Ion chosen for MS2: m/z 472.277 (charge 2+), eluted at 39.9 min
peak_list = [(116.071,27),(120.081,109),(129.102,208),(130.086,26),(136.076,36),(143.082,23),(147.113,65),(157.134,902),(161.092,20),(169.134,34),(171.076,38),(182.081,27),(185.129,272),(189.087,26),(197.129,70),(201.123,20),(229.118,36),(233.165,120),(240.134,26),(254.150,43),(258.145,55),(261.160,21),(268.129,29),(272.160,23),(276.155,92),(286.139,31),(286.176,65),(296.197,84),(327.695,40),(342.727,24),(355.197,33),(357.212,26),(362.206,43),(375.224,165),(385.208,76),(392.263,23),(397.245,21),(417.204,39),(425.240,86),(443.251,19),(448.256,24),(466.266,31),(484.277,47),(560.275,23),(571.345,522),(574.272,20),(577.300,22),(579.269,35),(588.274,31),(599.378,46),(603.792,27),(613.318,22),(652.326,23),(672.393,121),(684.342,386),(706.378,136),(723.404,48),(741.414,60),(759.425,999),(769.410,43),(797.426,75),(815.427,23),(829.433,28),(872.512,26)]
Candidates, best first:
1) ALSTPVVEK - 0.99
PTMs: none
Monoisotopic mass: 942.5386 Da
Matched intensity: 73%
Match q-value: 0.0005
Species: Homo sapiens
Neutral mass: 942.539 Da
Explained peaks:
y1-H2O 129.10
y1-NH3 130.09
y1 147.11
a2 157.13
int ST-CO 161.09
int PV-CO 169.13
int ST-H2O 171.08
b2 185.13
int ST 189.09
int PV 197.13
int LS 201.12
int VE 229.12
b3-H2O 254.15
y2-H2O 258.15
int STP-H2O 268.13
b3 272.16
y2 276.16
int STP 286.14
y5(2+) 286.18
int PVV 296.20
y6-H2O(2+) 327.70
b4-H2O 355.20
y3-H2O 357.21
y3 375.22
int STPV 385.21
int TPVV 397.25
int PVVE 425.24
y5 571.35
y6 672.39
y7-H2O 741.41
y7 759.43
y8 872.51

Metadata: Sample species: Homo sapiens. The sample: extract: HLA-I bound peptides (immunoprecipitation). The analysis was done without digesting the sample with a protease. For these measurements the instrument was Orbitrap Fusion Lumos and fragmentation was done by HCD.